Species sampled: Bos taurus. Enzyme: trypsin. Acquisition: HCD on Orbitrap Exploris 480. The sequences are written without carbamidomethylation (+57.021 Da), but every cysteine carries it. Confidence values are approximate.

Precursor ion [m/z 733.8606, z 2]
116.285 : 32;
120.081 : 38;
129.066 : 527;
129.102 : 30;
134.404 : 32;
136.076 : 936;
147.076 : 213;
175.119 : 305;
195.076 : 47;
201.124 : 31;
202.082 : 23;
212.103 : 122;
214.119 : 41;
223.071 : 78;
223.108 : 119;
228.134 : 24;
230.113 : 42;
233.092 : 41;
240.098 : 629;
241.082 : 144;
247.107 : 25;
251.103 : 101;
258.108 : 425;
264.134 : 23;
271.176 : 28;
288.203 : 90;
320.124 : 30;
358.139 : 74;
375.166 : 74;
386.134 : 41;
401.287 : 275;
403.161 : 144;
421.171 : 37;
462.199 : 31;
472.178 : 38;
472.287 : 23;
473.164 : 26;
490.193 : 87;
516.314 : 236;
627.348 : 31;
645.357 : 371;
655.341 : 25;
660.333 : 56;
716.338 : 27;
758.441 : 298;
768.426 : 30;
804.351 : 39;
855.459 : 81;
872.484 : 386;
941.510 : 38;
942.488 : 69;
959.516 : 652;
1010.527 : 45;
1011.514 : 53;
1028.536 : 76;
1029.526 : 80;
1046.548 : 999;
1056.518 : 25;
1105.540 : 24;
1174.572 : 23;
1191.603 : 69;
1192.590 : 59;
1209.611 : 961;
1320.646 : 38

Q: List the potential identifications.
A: EQYSSNLEDLIR (confident)

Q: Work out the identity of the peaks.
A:
  136.076 immonium Y
  175.119 y1
  202.082 internal-SN
  223.108 internal-YS-CO
  228.134 internal-NL
  230.113 a2
  233.092 internal-YS-H2O
  240.098 b2-H2O
  241.082 b2-NH3
  251.103 internal-YS
  258.108 b2
  271.176 y2-NH3
  288.203 y2
  401.287 y3
  403.161 b3-H2O
  421.171 b3
  490.193 b4-H2O
  516.314 y4
  627.348 y5-H2O
  645.357 y5
  660.333 y11-H2O++
  758.441 y6
  804.351 b7-H2O
  855.459 y7-NH3
  872.484 y7
  941.510 y8-H2O
  942.488 y8-NH3
  959.516 y8
  1028.536 y9-H2O
  1029.526 y9-NH3
  1046.548 y9
  1191.603 y10-H2O
  1192.590 y10-NH3
  1209.611 y10
  1320.646 y11-NH3

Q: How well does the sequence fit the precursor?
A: Error +1.2 ppm vs. calculated m/z 733.8597.

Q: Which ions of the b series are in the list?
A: b2 and b3.

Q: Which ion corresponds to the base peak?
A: The signal at m/z 1046.548 corresponds to y9, namely the last 9 residues (SSNLEDLIR), charge 1+.